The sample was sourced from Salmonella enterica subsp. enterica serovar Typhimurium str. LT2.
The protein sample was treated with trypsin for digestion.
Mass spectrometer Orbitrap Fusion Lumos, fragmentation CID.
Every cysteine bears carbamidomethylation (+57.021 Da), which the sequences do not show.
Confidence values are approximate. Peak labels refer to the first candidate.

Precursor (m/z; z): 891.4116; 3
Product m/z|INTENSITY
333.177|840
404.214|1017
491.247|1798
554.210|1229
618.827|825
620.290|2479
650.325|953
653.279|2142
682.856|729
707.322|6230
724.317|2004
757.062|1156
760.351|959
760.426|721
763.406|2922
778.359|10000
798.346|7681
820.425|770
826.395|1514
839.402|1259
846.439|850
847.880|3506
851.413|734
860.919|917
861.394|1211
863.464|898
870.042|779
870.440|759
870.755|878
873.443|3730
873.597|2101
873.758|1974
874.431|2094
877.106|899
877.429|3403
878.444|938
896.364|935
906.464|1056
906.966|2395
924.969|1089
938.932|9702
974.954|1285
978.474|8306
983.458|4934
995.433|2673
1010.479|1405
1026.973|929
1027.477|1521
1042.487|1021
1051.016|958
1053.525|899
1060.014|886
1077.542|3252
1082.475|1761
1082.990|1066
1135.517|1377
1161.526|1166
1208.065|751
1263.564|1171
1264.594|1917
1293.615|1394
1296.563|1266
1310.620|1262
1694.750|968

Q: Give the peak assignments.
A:
333.177  y3
404.214  y4
491.247  y5
620.290  y6
707.322  y7
778.359  y8
877.429  y9
978.474  y10
1077.542  y11
839.402  y17++
974.954  y20++
1010.479  y21++
1060.014  y22++
554.210  b4
653.279  b5
724.317  b6
896.364  b8
995.433  b9
1082.475  b10
1296.563  b12
1694.750  b16
760.351  y8-H2O
1051.016  y22-H2O++

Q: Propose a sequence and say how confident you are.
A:
  CYMVVAGDVSDVNNAVTVASESAGEK | almost certain, 99%